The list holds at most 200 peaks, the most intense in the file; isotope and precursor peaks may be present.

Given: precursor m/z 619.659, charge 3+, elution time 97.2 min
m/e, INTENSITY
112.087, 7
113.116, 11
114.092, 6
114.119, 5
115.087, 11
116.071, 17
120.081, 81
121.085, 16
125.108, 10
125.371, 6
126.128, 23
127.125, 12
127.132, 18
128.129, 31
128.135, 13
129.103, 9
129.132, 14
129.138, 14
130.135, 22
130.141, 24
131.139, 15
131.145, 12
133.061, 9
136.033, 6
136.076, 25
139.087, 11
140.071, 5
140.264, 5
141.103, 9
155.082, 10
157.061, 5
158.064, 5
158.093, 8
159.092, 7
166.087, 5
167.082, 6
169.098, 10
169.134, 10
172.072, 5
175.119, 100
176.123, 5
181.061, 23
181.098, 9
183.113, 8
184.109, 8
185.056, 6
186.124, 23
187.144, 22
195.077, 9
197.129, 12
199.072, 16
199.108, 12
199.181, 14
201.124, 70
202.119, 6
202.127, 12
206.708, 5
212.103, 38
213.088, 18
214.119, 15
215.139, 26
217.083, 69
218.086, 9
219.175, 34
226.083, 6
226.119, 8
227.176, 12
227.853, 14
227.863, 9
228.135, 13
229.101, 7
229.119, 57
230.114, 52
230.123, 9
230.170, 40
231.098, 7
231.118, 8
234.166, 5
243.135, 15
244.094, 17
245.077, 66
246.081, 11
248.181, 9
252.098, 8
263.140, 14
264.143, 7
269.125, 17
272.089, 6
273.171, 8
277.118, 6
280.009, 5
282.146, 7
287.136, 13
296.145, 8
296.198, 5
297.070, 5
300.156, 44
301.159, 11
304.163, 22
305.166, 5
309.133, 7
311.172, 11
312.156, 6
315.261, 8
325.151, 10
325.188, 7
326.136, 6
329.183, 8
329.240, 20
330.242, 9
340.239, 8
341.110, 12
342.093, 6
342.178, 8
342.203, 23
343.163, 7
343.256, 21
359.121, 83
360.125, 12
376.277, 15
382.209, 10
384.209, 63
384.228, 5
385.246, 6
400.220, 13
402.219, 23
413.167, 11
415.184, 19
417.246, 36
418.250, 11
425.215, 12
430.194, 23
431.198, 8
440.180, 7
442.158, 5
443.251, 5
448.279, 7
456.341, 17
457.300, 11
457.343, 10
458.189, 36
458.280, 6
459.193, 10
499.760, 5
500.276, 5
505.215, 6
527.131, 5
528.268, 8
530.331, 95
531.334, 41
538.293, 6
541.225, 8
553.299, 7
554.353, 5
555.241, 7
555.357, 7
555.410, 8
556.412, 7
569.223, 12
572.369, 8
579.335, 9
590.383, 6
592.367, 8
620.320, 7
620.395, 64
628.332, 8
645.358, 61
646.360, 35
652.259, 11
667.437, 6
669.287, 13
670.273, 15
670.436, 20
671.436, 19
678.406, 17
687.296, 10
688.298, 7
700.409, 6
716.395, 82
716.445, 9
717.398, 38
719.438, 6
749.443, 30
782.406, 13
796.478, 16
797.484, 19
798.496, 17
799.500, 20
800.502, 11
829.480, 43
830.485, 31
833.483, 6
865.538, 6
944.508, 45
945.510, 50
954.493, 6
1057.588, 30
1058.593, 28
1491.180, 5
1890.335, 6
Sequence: DENVQTIIDLADILER (99%)
Calculated mass: 1855.9527 Da
Explained intensity: 46%
Protein match: Eukaryotic translation initiation factor 3 subunit K (eIF3k, Q9W2D9)
Species: Drosophila melanogaster
Interpreted peaks: 175.119: y1; 530.331: y4; 359.121: b3; 716.395: y6; 217.083: a2; 245.077: b2; 645.358: y5; 945.510: y8 isotope; 944.508: y8; 300.156: internal DLA; 829.480: y7; 531.334: y4 isotope; 717.398: y6 isotope; 458.189: b4; 417.246: y3; 646.360: y5 isotope; 128.129: reporter ion; 830.485: y7 isotope; 1057.588: y9; 1058.593: y9 isotope; 130.141: reporter ion; 342.203: internal IID; 430.194: a4; 126.128: reporter ion; 130.135: reporter ion; 304.163: y2; 415.184: internal DLAD; 127.132: reporter ion; 131.139: reporter ion; 670.273: b6-NH3; 129.132: reporter ion; 129.138: reporter ion; 287.136: y2-NH3; 400.220: y3-NH3; 669.287: b6-H2O; 128.135: reporter ion; 341.110: b3-H2O; 131.145: reporter ion; 360.125: b3 isotope; 569.223: b5-NH3; 127.125: reporter ion; 311.172: internal VQT-H2O; 301.159: internal DLA isotope; 246.081: b2 isotope; 418.250: y3 isotope; 325.151: internal ENV-H2O; 687.296: b6; 459.193: b4 isotope; 218.086: a2 isotope; 342.178: internal NVQ; 158.093: y1-NH3; 628.332: y5-NH3; 329.183: internal VQT; 431.198: a4 isotope; 112.087: Imm-R-NH3; 440.180: b4-H2O; 688.298: b6 isotope; 343.163: internal ENV; 342.093: b3-NH3; 443.251: internal TIID; 176.123: y1 isotope; 305.166: y2 isotope

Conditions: Sample: Drosophila melanogaster. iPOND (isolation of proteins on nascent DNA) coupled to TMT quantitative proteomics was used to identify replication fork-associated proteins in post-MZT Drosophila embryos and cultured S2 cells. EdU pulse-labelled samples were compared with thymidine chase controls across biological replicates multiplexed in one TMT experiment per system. Sample details: extract: iPOND streptavidin pull-down of EdU-labelled nascent chromatin; multiplexed conditions: EdU pulse and thymidine chase replicates. Cleaved with trypsin. Frag. method: HCD.